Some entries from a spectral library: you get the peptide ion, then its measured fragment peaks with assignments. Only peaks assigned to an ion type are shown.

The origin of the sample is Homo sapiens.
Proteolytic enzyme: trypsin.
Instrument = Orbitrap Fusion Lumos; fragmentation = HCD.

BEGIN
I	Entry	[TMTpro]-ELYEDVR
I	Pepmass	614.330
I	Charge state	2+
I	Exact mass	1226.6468
#Peak m/z,height,Annotation
136.076,2.5,imm. Y
158.092,3.3,y1-NH3
175.119,16.0,y1
257.161,5.1,y2-NH3
274.187,100.0,y2
305.214,1.2,tag ion
372.188,1.4,y3-NH3
389.214,4.0,y3
406.262,1.4,a1
408.140,1.3,internal YED
434.257,9.4,b1
519.346,1.4,a2
547.341,7.6,b2
681.319,1.1,y5
682.409,1.4,a3
710.404,5.4,b3
794.403,4.7,y6
839.446,5.3,b4
954.472,36.2,b5
END
Certainty: confident, 99%

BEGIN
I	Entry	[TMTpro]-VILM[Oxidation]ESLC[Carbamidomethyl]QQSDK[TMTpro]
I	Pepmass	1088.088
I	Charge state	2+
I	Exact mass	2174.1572
#Peak m/z,height,Annotation
305.214,38.1,tag ion
376.287,40.7,a1
404.283,100.0,b1
451.320,81.3,y1
517.367,62.5,b2
566.346,20.5,y2
630.451,44.1,b3
653.379,25.0,y3
713.491,18.0,b4-CH4SO
781.439,25.1,y4
906.527,18.4,b5
1069.529,19.4,y6
1269.648,19.7,y8
END
Certainty: confident, 99%

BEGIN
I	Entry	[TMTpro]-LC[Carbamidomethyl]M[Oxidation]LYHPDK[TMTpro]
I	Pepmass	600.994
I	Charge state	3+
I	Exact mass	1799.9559
#Peak m/z,height,Annotation
110.071,53.1,imm. H
136.076,22.5,imm. Y
235.119,4.8,internal HP
273.134,7.4,internal YH-CO
301.129,3.4,internal YH
305.214,7.7,tag ion
332.203,14.2,y3++
391.727,4.8,y4-H2O++
400.733,8.0,y4++
418.299,15.2,b1
451.320,31.5,y1
566.347,19.7,y2
578.330,15.1,b2
579.660,8.5,precursor-CH4SO+++
579.994,17.3,precursor-CH4SO+++ iso1
661.367,14.5,b3-CH4SO
663.400,100.0,y3
725.365,21.0,b3
774.451,24.7,b4-CH4SO
782.449,3.6,y4-H2O
800.459,7.6,y4
810.456,4.2,a4
838.449,20.8,b4
937.514,24.5,b5-CH4SO
963.522,3.0,y5
973.516,4.1,a5
1001.513,14.6,b5
1074.573,3.9,b6-CH4SO
1075.576,4.5,b6-CH4SO iso1
END
Certainty: confident, 99%